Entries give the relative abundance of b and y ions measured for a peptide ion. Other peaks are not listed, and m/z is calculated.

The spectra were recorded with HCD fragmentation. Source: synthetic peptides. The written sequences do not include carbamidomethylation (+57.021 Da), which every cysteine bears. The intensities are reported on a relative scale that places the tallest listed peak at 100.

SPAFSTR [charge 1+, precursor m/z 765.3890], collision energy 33
175.119 : 84 = y1
185.092 : 24 = b2
256.129 : 100 = b3
276.167 : 21 = y2
403.198 : 50 = b4
490.230 : 36 = b5
510.267 : 20 = y4
581.304 : 17 = y5

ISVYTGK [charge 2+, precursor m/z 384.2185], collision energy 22
201.123 : 21 = b2
204.134 : 3 = y2
284.160 : 2 = y5²⁺
305.182 : 7 = y3
468.245 : 18 = y4
567.314 : 49 = y5
654.346 : 100 = y6

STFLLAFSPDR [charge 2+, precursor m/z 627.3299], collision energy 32
175.119 : 17 = y1
189.087 : 7 = b2
290.146 : 2 = y2
336.155 : 31 = b3
387.199 : 13 = y3
449.239 : 16 = b4
474.231 : 28 = y4
562.324 : 3 = b5
621.299 : 58 = y5
633.361 : 1 = b6
692.336 : 100 = y6
805.420 : 73 = y7
918.504 : 23 = y8
1065.573 : 9 = y9

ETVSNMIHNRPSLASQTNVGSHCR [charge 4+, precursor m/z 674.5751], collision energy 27
231.098 : 12 = b2
308.635 : 17 = y5²⁺
335.150 : 4 = y2
358.169 : 12 = y6²⁺
415.190 : 8 = y7²⁺
465.714 : 8 = y8²⁺
472.209 : 8 = y3
559.241 : 12 = y4
591.788 : 4 = b10²⁺
595.292 : 12 = y16³⁺
616.262 : 100 = y5
640.978 : 29 = y17³⁺
662.281 : 4 = b6
665.320 : 8 = y12²⁺
678.673 : 21 = y18³⁺
715.330 : 21 = y6
722.353 : 17 = y19³⁺
757.362 : 12 = y14²⁺
760.368 : 21 = y20³⁺
789.378 : 75 = y21³⁺
819.407 : 12 = b15²⁺
822.401 : 42 = y22³⁺
829.373 : 12 = y7
883.436 : 17 = b16²⁺
930.421 : 8 = y8
933.960 : 12 = b17²⁺
990.981 : 29 = b18²⁺